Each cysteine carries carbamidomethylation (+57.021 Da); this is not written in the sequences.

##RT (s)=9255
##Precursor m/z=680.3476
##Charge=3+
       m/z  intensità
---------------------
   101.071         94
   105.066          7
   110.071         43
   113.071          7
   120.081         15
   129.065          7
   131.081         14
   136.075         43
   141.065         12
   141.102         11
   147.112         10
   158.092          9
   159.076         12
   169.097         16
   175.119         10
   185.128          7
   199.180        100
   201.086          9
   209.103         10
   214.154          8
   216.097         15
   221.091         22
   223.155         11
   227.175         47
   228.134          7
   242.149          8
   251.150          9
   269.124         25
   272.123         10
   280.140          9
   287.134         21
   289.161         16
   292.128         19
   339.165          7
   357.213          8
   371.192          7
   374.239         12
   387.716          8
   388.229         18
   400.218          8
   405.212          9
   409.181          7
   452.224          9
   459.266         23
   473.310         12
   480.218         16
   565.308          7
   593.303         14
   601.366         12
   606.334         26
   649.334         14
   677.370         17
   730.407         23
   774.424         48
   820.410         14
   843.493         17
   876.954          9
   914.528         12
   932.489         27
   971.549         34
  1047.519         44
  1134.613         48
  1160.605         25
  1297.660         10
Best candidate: ASQLAEAAHIDGTPAFAVGGR, 99%
Elemental formula: C88H139N27O29
Monoisotopic mass: 2038.0232 Da
Backbone bonds with an ion: 14 of 20
Protein: Thiol:disulfide interchange protein DsbA (dsbA, Q7WDP8)
Residues: 161-181
Organism: Bordetella bronchiseptica
Residues the ladder does not order: A1-S2, A5-A8, G12-T13
Identified fragments:
101.071: imm(Q)
110.071: imm(H)
120.081: imm(F)
131.081: a2
141.065: b2-18
158.092: y1-17
159.076: b2
175.119: y1
228.134: internal AVG
269.124: b3-18
272.123: internal AEA
280.140: internal AAH
287.134: b3
289.161: y3
387.716: y8^2
388.229: y4
400.218: b4
409.181: internal EAAH
459.266: y5
606.334: y6
649.334: y13^2
677.370: y7
774.424: y8
820.410: y17^2
876.954: y18^2
932.489: y10
1047.519: y11
1160.605: y12
1297.660: y13
Probable second peptide in the scan: IIYGALEQVQVK (2+), giving y1 147.112, b2 227.175, y3 374.239, y4 473.310, y5 601.366, y6 730.407, y7 843.493, y8 914.528, y9 971.549, y10 1134.613

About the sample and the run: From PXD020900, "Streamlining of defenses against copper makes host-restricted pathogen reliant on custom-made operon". The sample originates from Bordetella bronchiseptica. Recorded for this sample: material: cells; medium: Stainer-Scholte medium. Peptides were produced with trypsin as the protease. Spectrometer: Q Exactive.